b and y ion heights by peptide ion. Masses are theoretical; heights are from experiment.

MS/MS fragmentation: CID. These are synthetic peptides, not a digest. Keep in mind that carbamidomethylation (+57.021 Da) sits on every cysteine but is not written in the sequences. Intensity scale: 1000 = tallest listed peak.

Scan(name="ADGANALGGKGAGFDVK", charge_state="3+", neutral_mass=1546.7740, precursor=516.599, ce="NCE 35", peaks=[(147.113, 1, "y1"), (181.108, 2, "y3++"), (187.071, 59, "b2"), (244.093, 18, "b3"), (246.181, 94, "y2"), (254.642, 3, "y4++"), (283.153, 2, "y5++"), (315.130, 20, "b4"), (318.671, 3, "y6++"), (347.182, 10, "y7++"), (361.208, 7, "y3"), (411.229, 47, "y8++"), (428.220, 5, "b10++"), (429.173, 20, "b5"), (439.740, 20, "y9++"), (456.730, 5, "b11++"), (468.251, 245, "y10++"), (492.249, 28, "b12++"), (500.210, 40, "b6"), (508.277, 37, "y4"), (520.760, 1, "b13++"), (524.793, 157, "y11++"), (560.311, 199, "y12++"), (565.298, 69, "y5"), (594.294, 10, "b14++"), (613.294, 9, "b7"), (617.333, 915, "y13++"), (636.335, 13, "y6"), (651.807, 123, "b15++"), (652.852, 81, "y14++"), (670.315, 12, "b8"), (681.362, 1000, "y15++"), (693.357, 55, "y7"), (701.341, 11, "b16++"), (727.337, 1, "b9"), (738.876, 133, "y16++"), (855.432, 1, "b10"), (878.473, 1, "y9"), (935.495, 3, "y10"), (983.490, 1, "b12")])

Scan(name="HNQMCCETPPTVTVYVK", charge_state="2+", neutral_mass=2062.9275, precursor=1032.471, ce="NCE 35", peaks=[(380.168, 20, "b3"), (409.245, 81, "y3"), (502.295, 3, "y9++"), (508.313, 34, "y4"), (511.208, 51, "b4"), (531.184, 6, "b8++"), (579.710, 6, "b9++"), (609.361, 156, "y5"), (617.340, 1, "y11++"), (628.236, 3, "b10++"), (671.239, 66, "b5"), (678.760, 10, "b11++"), (697.355, 9, "y12++"), (708.429, 41, "y6"), (728.294, 14, "b12++"), (777.371, 6, "y13++"), (778.818, 46, "b13++"), (809.477, 24, "y7"), (828.352, 47, "b14++"), (831.269, 65, "b6"), (842.891, 8, "y14++"), (906.529, 88, "y8"), (906.920, 88, "y15++"), (909.884, 90, "b15++"), (959.418, 53, "b16++"), (960.312, 200, "b7"), (963.942, 49, "y16++"), (1003.582, 1000, "y9"), (1061.360, 594, "b8"), (1104.630, 233, "y10"), (1158.412, 26, "b9"), (1233.672, 89, "y11"), (1255.465, 9, "b10"), (1356.513, 37, "b11"), (1393.703, 146, "y12"), (1455.581, 184, "b12"), (1553.734, 158, "y13"), (1556.629, 64, "b13"), (1655.698, 157, "b14"), (1684.774, 131, "y14"), (1812.833, 127, "y15"), (1818.761, 80, "b15"), (1917.829, 41, "b16"), (1926.876, 18, "y16")])

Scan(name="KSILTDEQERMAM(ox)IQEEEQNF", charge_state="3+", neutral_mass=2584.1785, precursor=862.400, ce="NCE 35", peaks=[(272.179, 5, "b5++"), (280.129, 34, "y2"), (329.218, 9, "b3"), (394.213, 19, "b7++"), (408.188, 36, "y3"), (442.302, 17, "b4"), (458.243, 9, "b8++"), (537.230, 32, "y4"), (543.350, 39, "b5"), (600.815, 69, "b10++"), (658.377, 51, "b6"), (666.273, 83, "y5"), (666.335, 83, "b11++"), (701.853, 118, "b12++"), (771.340, 103, "y12++"), (775.371, 501, "b13++"), (787.420, 38, "b7"), (795.316, 177, "y6"), (831.913, 996, "b14++"), (835.861, 79, "y13++"), (895.942, 596, "b15++"), (915.478, 30, "b8"), (923.374, 155, "y7"), (960.464, 496, "b16++"), (964.412, 56, "y15++"), (1021.925, 27, "y16++"), (1024.985, 344, "b17++"), (1036.458, 93, "y8"), (1044.521, 19, "b9"), (1072.449, 58, "y17++"), (1089.506, 608, "b18++"), (1153.536, 1000, "b19++"), (1183.494, 43, "y9"), (1185.533, 21, "y19++"), (1200.622, 23, "b10"), (1229.049, 72, "y20++"), (1254.531, 20, "y10"), (1331.662, 8, "b11"), (1385.571, 10, "y11"), (1662.819, 1, "b14")])

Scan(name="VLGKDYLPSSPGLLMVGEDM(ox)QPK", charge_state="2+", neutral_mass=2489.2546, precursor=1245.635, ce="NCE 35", peaks=[(513.303, 45, "b5"), (519.260, 80, "y4"), (579.314, 21, "b11++"), (607.824, 8, "b12++"), (634.286, 26, "y5"), (667.328, 16, "y12++"), (676.366, 120, "b6"), (759.371, 19, "y14++"), (763.329, 66, "y6"), (786.429, 17, "b15++"), (789.451, 490, "b7"), (820.351, 124, "y7"), (851.413, 22, "y16++"), (864.474, 40, "b17++"), (886.503, 59, "b8"), (907.955, 35, "y17++"), (919.419, 130, "y8"), (973.535, 79, "b9"), (986.508, 72, "b19++"), (989.487, 40, "y18++"), (1050.459, 131, "y9"), (1060.567, 207, "b10"), (1124.055, 63, "b21++"), (1139.558, 287, "y21++"), (1157.620, 41, "b11"), (1163.543, 158, "y10"), (1172.582, 54, "b22++"), (1196.100, 92, "y22++"), (1214.642, 485, "b12"), (1276.628, 16, "y11"), (1327.726, 63, "b13"), (1333.649, 16, "y12"), (1430.702, 402, "y13"), (1440.810, 85, "b14"), (1517.734, 59, "y14"), (1571.850, 65, "b15"), (1604.766, 21, "y15"), (1670.919, 117, "b16"), (1701.819, 1000, "y16"), (1727.940, 61, "b17"), (1814.903, 102, "y17"), (1856.983, 23, "b18"), (1972.010, 97, "b19"), (1977.966, 34, "y18")])

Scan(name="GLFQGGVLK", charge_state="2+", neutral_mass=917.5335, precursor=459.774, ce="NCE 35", peaks=[(147.113, 45, "y1"), (171.113, 100, "b2"), (237.158, 1, "y5++"), (260.197, 87, "y2"), (301.187, 3, "y6++"), (318.181, 117, "b3"), (359.265, 17, "y3"), (374.721, 1000, "y7++"), (416.287, 39, "y4"), (431.263, 157, "y8++"), (446.240, 86, "b4"), (473.308, 276, "y5"), (503.261, 21, "b5"), (560.283, 11, "b6"), (601.367, 260, "y6"), (659.351, 58, "b7"), (748.435, 453, "y7"), (772.435, 108, "b8"), (861.519, 1, "y8")])

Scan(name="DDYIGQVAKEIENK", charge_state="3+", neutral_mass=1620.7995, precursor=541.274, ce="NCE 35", peaks=[(195.603, 1, "y3++"), (231.061, 100, "b2"), (252.145, 1, "y4++"), (261.156, 19, "y2"), (380.714, 20, "y6++"), (390.198, 35, "y3"), (394.124, 168, "b3"), (416.232, 19, "y7++"), (465.766, 13, "y8++"), (495.748, 4, "b9++"), (503.282, 38, "y4"), (507.209, 143, "b4"), (529.796, 97, "y9++"), (558.306, 651, "y10++"), (560.269, 32, "b10++"), (564.230, 4, "b5"), (614.848, 716, "y11++"), (632.325, 26, "y5"), (681.333, 11, "b12++"), (692.289, 11, "b6"), (696.380, 1000, "y12++"), (738.354, 3, "b13++"), (753.894, 25, "y13++"), (760.420, 4, "y6"), (791.357, 3, "b7"), (831.457, 2, "y7"), (862.394, 6, "b8"), (930.525, 1, "y8"), (990.489, 1, "b9"), (1119.532, 5, "b10")])

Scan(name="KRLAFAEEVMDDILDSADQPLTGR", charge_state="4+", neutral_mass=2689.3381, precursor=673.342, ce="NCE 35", peaks=[(206.136, 1, "b5+++"), (223.640, 2, "y4++"), (232.140, 54, "y2"), (235.166, 1, "b4++"), (272.166, 173, "y5++"), (285.203, 3, "b2"), (308.700, 6, "b5++"), (333.188, 114, "y3"), (336.195, 22, "y6++"), (344.219, 8, "b6++"), (348.866, 1, "b9+++"), (392.546, 2, "b10+++"), (393.709, 38, "y7++"), (398.287, 4, "b3"), (408.740, 23, "b7++"), (429.227, 19, "y8++"), (446.272, 93, "y4"), (469.325, 10, "b4"), (472.743, 55, "y9++"), (473.261, 55, "b8++"), (506.926, 30, "b13+++"), (522.795, 68, "b9++"), (530.257, 45, "y10++"), (543.325, 1000, "y5"), (544.620, 367, "b14+++"), (582.963, 102, "b15+++"), (586.799, 27, "y11++"), (588.316, 83, "b10++"), (616.393, 20, "b5"), (635.652, 55, "b17+++"), (643.341, 17, "y12++"), (645.829, 44, "b11++"), (673.995, 1, "b18+++"), (687.430, 8, "b6"), (703.343, 80, "b12++"), (716.681, 352, "b19+++"), (758.368, 12, "y14++"), (759.885, 670, "b13++"), (786.410, 345, "y7"), (786.726, 345, "b21+++"), (816.427, 539, "b14++"), (816.473, 539, "b7"), (820.409, 165, "b22+++"), (839.416, 15, "b23+++"), (854.755, 14, "y23+++"), (857.448, 47, "y8"), (873.940, 463, "b15++"), (917.456, 277, "b16++"), (937.944, 6, "y17++"), (944.480, 115, "y9"), (945.515, 42, "b8"), (952.975, 571, "b17++"), (1002.465, 14, "y18++"), (1010.488, 216, "b18++"), (1044.584, 4, "b9"), (1059.506, 48, "y10"), (1074.518, 504, "b19++"), (1111.518, 2, "y20++"), (1123.044, 3, "b20++"), (1147.036, 3, "y21++"), (1172.591, 5, "y11"), (1175.624, 1, "b10"), (1203.578, 3, "y22++"), (1258.620, 1, "b23++"), (1281.629, 1, "y23++"), (1285.675, 1, "y12"), (1405.678, 1, "b12"), (1515.729, 1, "y14"), (1518.762, 1, "b13")])

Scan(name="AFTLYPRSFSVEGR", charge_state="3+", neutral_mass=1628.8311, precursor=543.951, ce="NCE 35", peaks=[(175.119, 6, "y1"), (181.095, 1, "y3++"), (219.113, 83, "b2"), (232.140, 57, "y2"), (274.145, 13, "y5++"), (320.160, 59, "b3"), (347.680, 6, "y6++"), (361.183, 35, "y3"), (391.196, 3, "y7++"), (425.235, 4, "b7++"), (433.245, 46, "b4"), (460.251, 37, "y4"), (469.246, 13, "y8++"), (517.773, 512, "y9++"), (547.283, 39, "y5"), (585.801, 16, "b10++"), (596.308, 67, "b5"), (599.304, 602, "y10++"), (635.335, 7, "b11++"), (655.846, 241, "y11++"), (693.361, 10, "b6"), (694.352, 19, "y6"), (699.856, 17, "b12++"), (706.370, 1000, "y12++"), (728.367, 5, "b13++"), (779.904, 6, "y13++"), (781.384, 7, "y7"), (849.462, 2, "b7"), (936.494, 1, "b8"), (937.485, 1, "y8"), (1083.562, 2, "b9"), (1170.594, 1, "b10")])

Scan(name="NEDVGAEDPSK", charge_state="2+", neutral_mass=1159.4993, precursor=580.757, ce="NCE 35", peaks=[(244.093, 188, "b2"), (288.137, 8, "y5++"), (331.198, 213, "y3"), (359.120, 266, "b3"), (401.701, 19, "y8++"), (446.225, 157, "y4"), (458.188, 419, "b4"), (459.214, 80, "y9++"), (515.210, 111, "b5"), (523.735, 157, "y10++"), (575.267, 53, "y5"), (646.304, 98, "y6"), (703.326, 1000, "y7"), (715.289, 85, "b7"), (802.394, 267, "y8"), (830.316, 150, "b8"), (917.421, 480, "y9"), (927.369, 8, "b9"), (1046.464, 4, "y10")])

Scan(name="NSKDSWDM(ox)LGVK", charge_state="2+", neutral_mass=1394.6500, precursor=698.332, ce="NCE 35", peaks=[(202.082, 2, "b2"), (246.181, 23, "y2"), (303.203, 107, "y3"), (330.177, 45, "b3"), (416.287, 62, "y4"), (417.175, 12, "b7++"), (432.718, 1, "y7++"), (445.204, 208, "b4"), (490.693, 4, "b8++"), (532.236, 73, "b5"), (547.235, 10, "b9++"), (563.322, 445, "y5"), (575.745, 50, "b10++"), (597.795, 905, "y10++"), (625.280, 37, "b11++"), (641.311, 358, "y11++"), (678.349, 261, "y6"), (718.315, 83, "b6"), (833.342, 388, "b7"), (864.428, 201, "y7"), (951.460, 546, "y8"), (980.378, 46, "b8"), (1066.487, 1000, "y9"), (1093.462, 83, "b9"), (1150.483, 46, "b10"), (1194.582, 88, "y10"), (1249.552, 177, "b11")])